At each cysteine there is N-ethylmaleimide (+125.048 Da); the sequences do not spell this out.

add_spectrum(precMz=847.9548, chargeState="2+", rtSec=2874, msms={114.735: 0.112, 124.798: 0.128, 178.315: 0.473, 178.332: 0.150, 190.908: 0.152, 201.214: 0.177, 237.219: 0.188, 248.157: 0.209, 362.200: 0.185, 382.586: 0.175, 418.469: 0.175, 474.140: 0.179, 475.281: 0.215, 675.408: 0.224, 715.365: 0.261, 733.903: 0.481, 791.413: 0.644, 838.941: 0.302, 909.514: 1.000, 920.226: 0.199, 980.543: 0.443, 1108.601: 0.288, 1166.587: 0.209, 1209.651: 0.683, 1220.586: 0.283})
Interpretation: IDGTVTQAPHSLLNTK [confident, 99%]
Molecular formula: C73H123N21O25 | Theoretical neutral mass: 1693.8999 Da | Share of listed intensity explained: 65% | Cleavages seen: 10 of 15
Matched peaks:
248.157	y2
362.200	y3
475.281	y4
675.408	y6
909.514	y8
980.543	y9
1108.601	y10
1209.651	y11
733.903	y14 2+
791.413	y15 2+
715.365	b7
838.941	p-H2O 2+

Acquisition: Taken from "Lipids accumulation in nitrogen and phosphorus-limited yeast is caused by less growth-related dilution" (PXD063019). The study covers Yarrowia lipolytica and Rhodotorula toruloides. Sample details: strain: IFO0880; material: cells; method: label-free data-dependent acquisition, Orbitrap Fusion Lumos. Proteins were digested with trypsin. These are HCD spectra.